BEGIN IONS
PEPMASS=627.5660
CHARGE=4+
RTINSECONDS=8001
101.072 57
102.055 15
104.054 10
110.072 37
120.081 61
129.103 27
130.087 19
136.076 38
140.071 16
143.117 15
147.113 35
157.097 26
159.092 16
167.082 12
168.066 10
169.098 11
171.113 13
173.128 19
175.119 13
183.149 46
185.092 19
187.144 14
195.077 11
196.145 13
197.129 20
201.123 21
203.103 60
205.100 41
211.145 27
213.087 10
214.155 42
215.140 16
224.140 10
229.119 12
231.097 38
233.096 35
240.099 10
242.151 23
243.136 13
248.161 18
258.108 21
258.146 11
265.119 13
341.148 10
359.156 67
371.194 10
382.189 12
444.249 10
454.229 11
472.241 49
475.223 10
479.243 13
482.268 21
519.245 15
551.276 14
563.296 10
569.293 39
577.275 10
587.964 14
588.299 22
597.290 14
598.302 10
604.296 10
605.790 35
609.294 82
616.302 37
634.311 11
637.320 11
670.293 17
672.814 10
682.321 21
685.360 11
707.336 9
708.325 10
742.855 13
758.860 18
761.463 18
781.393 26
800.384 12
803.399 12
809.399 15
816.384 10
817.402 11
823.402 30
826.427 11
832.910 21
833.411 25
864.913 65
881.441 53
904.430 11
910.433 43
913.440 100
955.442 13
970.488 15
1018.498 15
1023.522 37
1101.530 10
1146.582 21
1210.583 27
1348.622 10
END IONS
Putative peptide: TEQLPLPPFHHPM[+15.9949]LQQDSFTK [0.99]
Mods: oxidation on M13 | Formula: C114H171N29O33S | Precursor mass error: +1.4 ppm | Explained intensity: 53% | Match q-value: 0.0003 | Protein match: Methylated-DNA--protein-cysteine methyltransferase (MGMT, A0A1D5PYE3) | Position in protein: 155-175 | Measured neutral mass: 2506.235 Da | Residues the ladder does not order: T1-E2, P12-Q16, S18-F19
Annotated peaks: 913.440 = y15^2+, 609.294 = y15^3+, 359.156 = b3, 864.913 = y14^2+, 120.081 = imm(F), 203.103 = a2, 101.072 = imm(Q), 881.441 = y15-CH4SO^2+, 472.241 = b4, 569.293 = b5, 231.097 = b2, 616.302 = internal-PPFHH, 110.072 = imm(H), 605.790 = y10^2+, 147.113 = y1, 129.103 = y1-H2O, 1210.583 = y10, 833.411 = y14-CH4SO^2+ isotope, 832.910 = y14-CH4SO^2+, 1146.582 = y10-CH4SO, 482.268 = y4, 130.087 = y1-NH3, 248.161 = y2, 102.055 = imm(E), 519.245 = internal-PFHH, 1018.498 = y17^2+, 551.276 = b5-H2O, 597.290 = y5, 479.243 = internal-PPFH, 742.855 = y12^2+, 382.189 = internal-PFH, 904.430 = y15-H2O^2+, 454.229 = b4-H2O, 816.384 = y13^2+, 708.325 = y6-NH3, 104.054 = imm(M), 444.249 = a4, 213.087 = b2-H2O, 341.148 = b3-H2O, 371.194 = internal-EQL, 707.336 = y6-H2O

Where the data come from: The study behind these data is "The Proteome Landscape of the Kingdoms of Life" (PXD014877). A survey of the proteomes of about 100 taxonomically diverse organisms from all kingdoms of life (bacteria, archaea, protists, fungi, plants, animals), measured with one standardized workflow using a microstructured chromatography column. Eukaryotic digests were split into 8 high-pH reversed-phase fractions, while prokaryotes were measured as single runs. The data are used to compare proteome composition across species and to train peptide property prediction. Conditions of this sample: organism: Gallus gallus; fraction: high-pH fraction 7. Cleaved with trypsin. Data were collected with HCD fragmentation on Q Exactive.